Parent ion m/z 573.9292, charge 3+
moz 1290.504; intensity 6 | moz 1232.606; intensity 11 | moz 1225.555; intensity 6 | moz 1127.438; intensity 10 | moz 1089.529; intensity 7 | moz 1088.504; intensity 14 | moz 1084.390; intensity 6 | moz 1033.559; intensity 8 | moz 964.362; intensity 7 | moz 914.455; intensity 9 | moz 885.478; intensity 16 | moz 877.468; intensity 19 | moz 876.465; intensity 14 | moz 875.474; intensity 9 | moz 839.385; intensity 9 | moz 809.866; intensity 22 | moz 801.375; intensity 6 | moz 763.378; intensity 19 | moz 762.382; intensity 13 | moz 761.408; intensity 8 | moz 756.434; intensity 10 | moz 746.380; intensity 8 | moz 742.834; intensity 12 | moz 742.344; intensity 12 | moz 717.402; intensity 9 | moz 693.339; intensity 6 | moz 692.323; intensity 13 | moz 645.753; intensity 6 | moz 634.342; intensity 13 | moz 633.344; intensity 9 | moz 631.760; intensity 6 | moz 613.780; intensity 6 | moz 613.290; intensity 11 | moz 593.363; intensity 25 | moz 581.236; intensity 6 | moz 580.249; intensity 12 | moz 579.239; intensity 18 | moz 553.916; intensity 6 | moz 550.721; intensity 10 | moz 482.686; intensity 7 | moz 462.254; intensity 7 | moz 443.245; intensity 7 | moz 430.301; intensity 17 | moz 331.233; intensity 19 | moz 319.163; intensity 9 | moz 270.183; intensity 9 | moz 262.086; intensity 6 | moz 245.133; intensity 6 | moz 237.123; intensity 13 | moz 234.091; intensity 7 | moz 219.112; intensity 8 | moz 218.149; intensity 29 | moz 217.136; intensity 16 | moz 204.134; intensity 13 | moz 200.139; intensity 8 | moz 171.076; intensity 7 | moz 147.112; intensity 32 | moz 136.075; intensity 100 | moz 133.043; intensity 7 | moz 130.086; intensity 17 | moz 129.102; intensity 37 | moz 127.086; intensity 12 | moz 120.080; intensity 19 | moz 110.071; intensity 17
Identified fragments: Imm-H (110.071); Imm-F (120.080); y1-H2O (129.102); y1-NH3 (130.086); Imm-C(cam) (133.043); Imm-Y (136.075); y1 (147.112); y2-H2O (200.139); y2 (218.149); a2 (237.123); y3 (331.233); y4 (430.301); b8^2 (482.686); y5 (593.363); y10^2 (613.290); b10^2 (645.753); b12-H2O^2 (742.834); y6 (756.434); y13^2 (809.866); b8 (964.362); y9 (1088.504); b9 (1127.438); y10 (1225.555); b10 (1290.504)
Sequence: TYT[Dehydrated]FHGDC[Carbamidomethyl]YYVLAK
Confidence in the match: 65%
Other contenders: T[Dehydrated]YTFHGDC[Carbamidomethyl]YYVLAK - 20%
Too few site-determining ions to place the modification firmly.
Protein match: Mucin-2 (MUC2, Q02817)
Residues: 406-419
Organism: Homo sapiens

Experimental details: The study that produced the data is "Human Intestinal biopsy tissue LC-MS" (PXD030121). The biological material was derived from Homo sapiens. The sample: material: colon biopsy tissue; clinical group: severe ulcerative colitis; treatment: none (no infliximab history). Digestion was done with trypsin. Fragmentation by HCD; spectra measured on Orbitrap Exploris 480.